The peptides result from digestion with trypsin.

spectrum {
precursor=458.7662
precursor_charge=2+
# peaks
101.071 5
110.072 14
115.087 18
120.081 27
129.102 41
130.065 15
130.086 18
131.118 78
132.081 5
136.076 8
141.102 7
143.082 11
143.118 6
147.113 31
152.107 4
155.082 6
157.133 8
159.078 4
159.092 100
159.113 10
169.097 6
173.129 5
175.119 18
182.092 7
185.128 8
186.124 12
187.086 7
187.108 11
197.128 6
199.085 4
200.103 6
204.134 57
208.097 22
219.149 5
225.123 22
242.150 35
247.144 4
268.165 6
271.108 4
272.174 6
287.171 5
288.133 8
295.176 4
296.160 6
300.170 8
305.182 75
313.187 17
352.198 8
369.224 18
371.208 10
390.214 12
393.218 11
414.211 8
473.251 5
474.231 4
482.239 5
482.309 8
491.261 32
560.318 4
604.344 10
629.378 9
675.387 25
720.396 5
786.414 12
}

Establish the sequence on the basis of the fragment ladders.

The precursor ion at m/z 458.7662 carries charge 2+, so its neutral mass is 915.518 Da.

y-ion series, C-terminus onward, starting at 19.018 (water plus a proton):
y1 147.113: +128.095 = K
y2 204.134: +57.021 = G
y3 305.182: +101.048 = T
y4 491.261: +186.079 = W
y5 604.344: +113.083 = L/I
y6 675.387: +71.043 = A
Taking the last y ion from MH+ leaves 241.14 = a gap, perhaps L/I + Q

In the b series, reading runs from the N-terminus and begins at a proton (1.007):
b2 242.150: +241.143 = a gap, perhaps L/I + Q
b3 313.187: +71.037 = A

Together the steps give [241.143]ALWTGK, with each open stretch written as its mass. Any L could be I.

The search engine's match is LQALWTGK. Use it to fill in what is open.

241.143: LQ, 241.143 by calculation
Peptide mass: 915.518 Da (calculated).

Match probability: 0.99
Interpreted peaks: 147.113 is y1 +K, 204.134 is y2 +G, 305.182 is y3 +T, 491.261 is y4 +W, 604.344 is y5 +L, 675.387 is y6 +A, 242.150 is b2 +LQ, 313.187 is b3 +A, 129.102 is y1-H2O, 130.086 is y1-NH3, 186.124 is y2-H2O, 187.108 is y2-NH3, 287.171 is y3-H2O, 473.251 is y4-H2O, 474.231 is y4-NH3, 786.414 is y7-NH3, 393.218 is y7-H2O++, 225.123 is b2-NH3, 295.176 is b3-H2O, 296.160 is b3-NH3, 157.133 is internal AL-CO, 159.078 is internal TG, 185.128 is internal AL, 200.103 is internal QA, 272.174 is internal LW-CO, 288.133 is internal WT, 300.170 is internal LW, 371.208 is internal ALW, 101.071 is Q immonium, 159.092 is W immonium